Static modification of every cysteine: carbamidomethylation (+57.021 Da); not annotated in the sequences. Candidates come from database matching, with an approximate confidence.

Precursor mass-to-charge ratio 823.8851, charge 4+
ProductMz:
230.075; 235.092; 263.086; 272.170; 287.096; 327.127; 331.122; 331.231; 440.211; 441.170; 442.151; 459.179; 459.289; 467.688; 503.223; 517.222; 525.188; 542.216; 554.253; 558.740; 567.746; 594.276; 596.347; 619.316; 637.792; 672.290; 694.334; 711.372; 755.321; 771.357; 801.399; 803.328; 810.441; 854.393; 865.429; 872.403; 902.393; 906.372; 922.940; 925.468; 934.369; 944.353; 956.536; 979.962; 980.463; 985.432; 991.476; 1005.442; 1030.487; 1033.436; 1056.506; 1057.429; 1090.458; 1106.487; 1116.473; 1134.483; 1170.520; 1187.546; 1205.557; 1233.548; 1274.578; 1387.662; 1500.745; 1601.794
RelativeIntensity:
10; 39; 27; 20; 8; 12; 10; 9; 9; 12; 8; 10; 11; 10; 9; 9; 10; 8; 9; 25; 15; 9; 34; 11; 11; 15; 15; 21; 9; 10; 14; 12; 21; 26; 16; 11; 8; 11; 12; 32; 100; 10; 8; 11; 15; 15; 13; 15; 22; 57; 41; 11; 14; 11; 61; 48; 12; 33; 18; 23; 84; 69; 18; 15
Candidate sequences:
1. MMVDRDGEVTVTNDGATILSMMDVDHQIAK 99%
Mods: none; Calculated monoisotopic mass: 3291.5244 Da; Precursor mass error: -4.0 ppm; Share of listed intensity explained: 79%; Bond coverage: 20 of 29; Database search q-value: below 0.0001; Protein's organism: Sparus aurata; Neutral mass: 3291.511 Da; Order taken from the database: V3-E8, G15-A16, I28-K30
Ion assignments: {"934.369": "b8", "1274.578": "y11", "1387.662": "y12", "1116.473": "b10-H2O", "1033.436": "b9", "1134.483": "b10", "1056.506": "y9", "235.092": "a2", "596.347": "y5", "1187.546": "y10", "925.468": "y8", "263.086": "b2", "558.740": "b10-H2O^2", "1233.548": "b11", "1030.487": "y19^2", "711.372": "y6", "810.441": "y7", "1500.745": "y13", "1205.557": "a11", "865.429": "y16^2", "567.746": "b10^2", "694.334": "y12^2", "1005.442": "a9", "980.463": "y18^2 isotope", "1601.794": "y14", "801.399": "y14^2", "922.940": "y17^2", "1170.520": "y10-NH3", "637.792": "y11^2", "906.372": "a8", "1106.487": "a10", "459.289": "y4", "979.962": "y18^2", "331.122": "int(TND)", "230.075": "int(ND)", "467.688": "b8^2", "459.179": "b8-NH3^2", "331.231": "y3", "594.276": "y10^2", "517.222": "b9^2", "287.096": "int(NDG)"}

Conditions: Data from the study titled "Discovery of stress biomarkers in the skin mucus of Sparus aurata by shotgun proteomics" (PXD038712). Sampled organism(s): Sparus aurata. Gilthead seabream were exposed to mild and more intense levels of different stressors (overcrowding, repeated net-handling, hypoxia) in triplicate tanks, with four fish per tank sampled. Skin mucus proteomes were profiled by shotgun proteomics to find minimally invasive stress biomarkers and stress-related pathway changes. Experimental condition: material: skin mucus; treatment: hypoxia. Enzymatic digestion was performed using trypsin. Recorded on Q Exactive.